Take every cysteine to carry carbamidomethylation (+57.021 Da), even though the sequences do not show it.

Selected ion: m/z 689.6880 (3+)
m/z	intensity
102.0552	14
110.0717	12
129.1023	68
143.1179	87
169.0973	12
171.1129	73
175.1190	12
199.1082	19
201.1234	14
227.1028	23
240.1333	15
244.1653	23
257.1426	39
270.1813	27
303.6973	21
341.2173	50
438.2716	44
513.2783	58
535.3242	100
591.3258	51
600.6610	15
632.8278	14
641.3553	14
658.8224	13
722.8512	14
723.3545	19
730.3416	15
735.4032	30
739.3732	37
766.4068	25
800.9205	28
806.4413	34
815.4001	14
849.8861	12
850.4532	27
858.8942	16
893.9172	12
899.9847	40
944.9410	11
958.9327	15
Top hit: AVVVS(+79.97)PKEENKAAEPPPPK
Conf.: 0.99
Competing matches: none found
Molecular formula: C89H148N23O31P
Intensity explained: 62%
Precursor neutral mass: 2066.042 Da
Residues whose order the peaks leave open: A1-V2, V4-S5, P6-K11, A13-E14, P18-K19
Fragment ions: 102.0552 (imm(E)); 129.1023 (y1-H2O); 143.1179 (a2); 171.1129 (b2); 199.1082 (int. EP-CO); 227.1028 (int. EP); 244.1653 (y2); 270.1813 (b3); 341.2173 (y3); 438.2716 (y4); 535.3242 (y5); 735.4032 (y7); 766.4068 (y14 2+); 800.9205 (y15-H3PO4 2+); 806.4413 (y8); 815.4001 (b15 2+); 850.4532 (y16-H3PO4 2+); 899.9847 (y17-H3PO4 2+)

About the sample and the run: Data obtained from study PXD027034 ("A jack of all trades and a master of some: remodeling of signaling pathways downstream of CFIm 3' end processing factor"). The sample was taken from Homo sapiens. Sample details: material: cultured cells (cell line). Which instrument? Q Exactive HF.